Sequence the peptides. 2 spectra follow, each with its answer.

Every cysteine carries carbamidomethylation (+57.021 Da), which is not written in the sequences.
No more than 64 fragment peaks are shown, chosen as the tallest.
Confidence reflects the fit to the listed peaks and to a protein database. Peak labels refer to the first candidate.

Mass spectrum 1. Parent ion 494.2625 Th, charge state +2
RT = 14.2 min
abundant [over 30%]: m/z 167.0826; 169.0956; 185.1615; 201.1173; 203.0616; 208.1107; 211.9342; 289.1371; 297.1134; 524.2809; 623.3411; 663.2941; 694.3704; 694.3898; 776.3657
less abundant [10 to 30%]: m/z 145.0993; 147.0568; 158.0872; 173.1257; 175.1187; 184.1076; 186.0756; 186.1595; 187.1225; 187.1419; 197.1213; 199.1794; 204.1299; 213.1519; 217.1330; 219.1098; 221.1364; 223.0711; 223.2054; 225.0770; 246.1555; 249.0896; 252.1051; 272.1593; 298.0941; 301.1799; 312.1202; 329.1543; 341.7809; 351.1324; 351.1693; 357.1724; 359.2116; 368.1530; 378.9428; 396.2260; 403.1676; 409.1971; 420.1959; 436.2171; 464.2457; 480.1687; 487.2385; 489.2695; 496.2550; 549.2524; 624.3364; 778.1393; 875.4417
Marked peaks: 252.1051 = b2 | 464.2457 = b4 | 524.2809 = y4 | 623.3411 = y5 | 624.3364 = y5+i | 694.3704 = b6
Ranking:
* NHIVETFK [98%]

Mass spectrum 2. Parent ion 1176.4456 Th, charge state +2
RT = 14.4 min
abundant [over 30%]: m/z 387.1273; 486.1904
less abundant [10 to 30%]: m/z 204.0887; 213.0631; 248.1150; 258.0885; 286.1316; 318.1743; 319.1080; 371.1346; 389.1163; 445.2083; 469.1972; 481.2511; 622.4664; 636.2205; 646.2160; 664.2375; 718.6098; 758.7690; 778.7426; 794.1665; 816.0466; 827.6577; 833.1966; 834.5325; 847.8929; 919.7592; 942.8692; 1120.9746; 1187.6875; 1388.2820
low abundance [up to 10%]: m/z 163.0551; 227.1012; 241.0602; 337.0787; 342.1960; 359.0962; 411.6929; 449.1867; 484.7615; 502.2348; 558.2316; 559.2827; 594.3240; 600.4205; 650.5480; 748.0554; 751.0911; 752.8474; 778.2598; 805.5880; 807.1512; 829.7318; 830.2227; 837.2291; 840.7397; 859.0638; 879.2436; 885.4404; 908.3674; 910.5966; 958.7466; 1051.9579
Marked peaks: 258.0885 = b2 | 318.1743 = y3 | 387.1273 = b3 | 481.2511 = y4 | 486.1904 = b4 | 594.3240 = y5 | 646.2160 = b5 | 885.4404 = y8
Ranking:
* CPEVCAEGCECDSGFLYNGK [90%]

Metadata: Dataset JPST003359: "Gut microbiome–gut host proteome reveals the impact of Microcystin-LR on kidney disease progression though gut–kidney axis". The study asks how the cyanotoxin microcystin-LR affects chronic kidney disease progression through the gut–kidney axis, using gut microbiome and gut host proteome profiling. Animals were in four groups: control, microcystin-LR exposure, adenine-induced kidney disease, and adenine plus microcystin-LR, with repeat injections per animal. Protease: trypsin.